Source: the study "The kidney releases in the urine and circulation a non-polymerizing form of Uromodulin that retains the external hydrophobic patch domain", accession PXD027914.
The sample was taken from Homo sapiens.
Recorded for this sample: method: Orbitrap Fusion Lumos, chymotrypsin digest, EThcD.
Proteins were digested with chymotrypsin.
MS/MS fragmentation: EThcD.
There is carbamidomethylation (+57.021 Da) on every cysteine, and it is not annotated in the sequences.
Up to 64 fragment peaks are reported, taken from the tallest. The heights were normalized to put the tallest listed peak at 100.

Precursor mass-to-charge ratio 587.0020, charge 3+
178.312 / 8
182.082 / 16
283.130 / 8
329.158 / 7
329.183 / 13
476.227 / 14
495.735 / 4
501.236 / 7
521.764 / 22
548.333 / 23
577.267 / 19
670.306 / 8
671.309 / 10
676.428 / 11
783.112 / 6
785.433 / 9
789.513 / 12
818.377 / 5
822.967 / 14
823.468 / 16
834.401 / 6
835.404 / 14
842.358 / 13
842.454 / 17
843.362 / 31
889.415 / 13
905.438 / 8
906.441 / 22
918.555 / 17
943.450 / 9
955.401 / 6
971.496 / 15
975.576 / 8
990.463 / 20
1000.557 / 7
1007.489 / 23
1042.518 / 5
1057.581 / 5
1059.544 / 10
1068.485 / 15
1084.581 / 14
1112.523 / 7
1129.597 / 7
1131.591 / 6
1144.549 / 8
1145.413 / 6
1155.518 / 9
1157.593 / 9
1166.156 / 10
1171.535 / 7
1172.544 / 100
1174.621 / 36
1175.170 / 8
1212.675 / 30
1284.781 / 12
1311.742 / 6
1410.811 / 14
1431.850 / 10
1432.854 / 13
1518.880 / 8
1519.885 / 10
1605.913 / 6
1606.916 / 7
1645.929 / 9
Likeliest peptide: HSSFVPLGELKVVHPL [very high, 99%]
Modifications: none; Precursor mass error: +0.8 ppm; Bond coverage: 12 of 15; Protein: Pro-epidermal growth factor (EGF, P01133); Residues: 286-301; Order taken from the database: V5-L7, H14-P15
Identified fragments: 329.158 [c3] | 476.227 [c4] | 548.333 [z5] | 676.428 [z6] | 785.433 [c7] | 789.513 [z7] | 822.967 [c15 2+] | 823.468 [c15 2+ isotope] | 842.454 [c8] | 918.555 [z8] | 971.496 [c9] | 975.576 [z9] | 1084.581 [c10] | 1212.675 [c11] | 1284.781 [z12] | 1311.742 [c12] | 1410.811 [c13] | 1431.850 [z13] | 1432.854 [z13+H] | 1518.880 [z14] | 1519.885 [z14+H] | 1605.913 [z15] | 1606.916 [z15+H]